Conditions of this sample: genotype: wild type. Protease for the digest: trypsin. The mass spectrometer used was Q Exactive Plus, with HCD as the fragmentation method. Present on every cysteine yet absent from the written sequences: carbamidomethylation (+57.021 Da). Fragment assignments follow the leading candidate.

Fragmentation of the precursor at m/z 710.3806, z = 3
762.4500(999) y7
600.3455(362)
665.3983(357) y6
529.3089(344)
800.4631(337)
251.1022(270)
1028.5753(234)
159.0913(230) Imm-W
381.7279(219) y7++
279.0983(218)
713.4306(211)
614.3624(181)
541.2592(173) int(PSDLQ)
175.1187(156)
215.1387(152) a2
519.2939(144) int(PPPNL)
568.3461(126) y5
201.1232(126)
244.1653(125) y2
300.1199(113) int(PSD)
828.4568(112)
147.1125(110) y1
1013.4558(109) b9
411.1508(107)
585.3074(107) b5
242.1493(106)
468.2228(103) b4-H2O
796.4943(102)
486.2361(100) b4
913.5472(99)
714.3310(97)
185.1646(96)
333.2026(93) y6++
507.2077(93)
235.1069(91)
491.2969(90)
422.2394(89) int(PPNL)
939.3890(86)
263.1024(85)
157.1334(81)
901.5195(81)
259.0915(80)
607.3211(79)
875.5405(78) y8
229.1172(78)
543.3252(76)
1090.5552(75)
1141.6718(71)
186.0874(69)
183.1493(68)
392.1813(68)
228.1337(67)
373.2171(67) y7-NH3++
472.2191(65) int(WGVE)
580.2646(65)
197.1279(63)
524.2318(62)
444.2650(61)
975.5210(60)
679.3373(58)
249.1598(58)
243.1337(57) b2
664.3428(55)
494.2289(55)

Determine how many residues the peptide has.
The peptide is 19 residues long.

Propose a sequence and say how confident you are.
EIWGVEPSDLQIPPPNLPK
How sure: 99%

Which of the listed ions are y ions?
y1, y2, y5, y6, y7 and y8.

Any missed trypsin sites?
Zero.

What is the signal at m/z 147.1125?
Ion y1 is the peak at m/z 147.1125: the last residue (K), charge 1+.